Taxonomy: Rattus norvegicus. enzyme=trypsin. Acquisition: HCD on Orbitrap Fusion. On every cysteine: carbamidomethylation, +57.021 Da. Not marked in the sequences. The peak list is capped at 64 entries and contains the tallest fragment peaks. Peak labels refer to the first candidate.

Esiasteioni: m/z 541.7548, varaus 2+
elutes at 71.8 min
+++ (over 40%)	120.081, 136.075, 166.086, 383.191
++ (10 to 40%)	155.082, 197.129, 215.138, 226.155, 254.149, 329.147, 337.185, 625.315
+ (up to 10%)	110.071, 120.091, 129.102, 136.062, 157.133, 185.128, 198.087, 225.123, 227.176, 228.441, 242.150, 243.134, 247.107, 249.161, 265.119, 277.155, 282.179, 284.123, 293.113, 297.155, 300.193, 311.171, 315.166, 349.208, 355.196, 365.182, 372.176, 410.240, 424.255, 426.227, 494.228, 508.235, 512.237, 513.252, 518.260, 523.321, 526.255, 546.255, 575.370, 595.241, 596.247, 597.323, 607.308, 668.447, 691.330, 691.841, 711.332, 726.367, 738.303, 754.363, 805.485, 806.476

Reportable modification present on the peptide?
No modification to report.

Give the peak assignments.
y1 +F 166.086; y2 +Y 329.147; y6 711.332; b2 +EL 243.134; b3 +E 372.176; b5 +PG 526.255; b6 +V 625.315; b7 +E 754.363; b2-H2O 225.123; b5-H2O 508.235; b6-H2O 607.308; a2 215.138; a6 597.323; a7 726.367; int. PG 155.082; int. PGV 254.149; int. EY-CO 265.119; int. EPG 284.123; int. EY 293.113; int. EPGV 383.191; int. PGVEY 546.255; Imm-F 120.081; Imm-Y 136.075

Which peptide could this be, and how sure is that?
ELEPGVEYF, 99%

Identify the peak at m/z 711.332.
The identity of the m/z 711.332 peak is y6: the last 6 residues (PGVEYF), charge 1+.